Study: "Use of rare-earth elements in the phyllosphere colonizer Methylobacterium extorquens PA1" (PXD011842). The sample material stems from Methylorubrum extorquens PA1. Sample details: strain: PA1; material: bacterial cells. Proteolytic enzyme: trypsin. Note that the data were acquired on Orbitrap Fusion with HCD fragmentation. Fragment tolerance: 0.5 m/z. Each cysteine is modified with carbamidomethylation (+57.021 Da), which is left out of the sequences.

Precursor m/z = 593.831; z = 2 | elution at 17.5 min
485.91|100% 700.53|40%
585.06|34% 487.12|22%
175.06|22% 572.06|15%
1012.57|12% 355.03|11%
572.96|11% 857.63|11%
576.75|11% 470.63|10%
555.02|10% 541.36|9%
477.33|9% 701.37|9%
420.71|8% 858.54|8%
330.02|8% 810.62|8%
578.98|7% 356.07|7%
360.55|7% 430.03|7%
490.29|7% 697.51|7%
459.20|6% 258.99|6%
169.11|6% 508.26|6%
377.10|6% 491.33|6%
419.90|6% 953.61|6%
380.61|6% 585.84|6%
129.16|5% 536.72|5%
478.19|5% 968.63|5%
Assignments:
175.06 → y1 +R
377.10 → y3 +TT
490.29 → y4 +L
700.53 → y6 +PI
485.91 → y8^2 +NR
697.51 → b6
810.62 → b7 +L
1012.57 → b9 +TT
419.90 → y7-18^2
953.61 → y8-17
541.36 → y9-18^2
459.20 → a4
585.06 → p-18^2
701.37 → y6 isotope
Match: SENRPILTTR
Conf.: 99%
Next best: -
PTMs: none; Calculated mass: 1185.6466 Da; Intensity explained: 55%; From protein: Catalase (katA, A0A1S1NVM4); Protein's organism: Methylorubrum extorquens; Residues the ladder does not order: S1-E2, N3-R4, P5-I6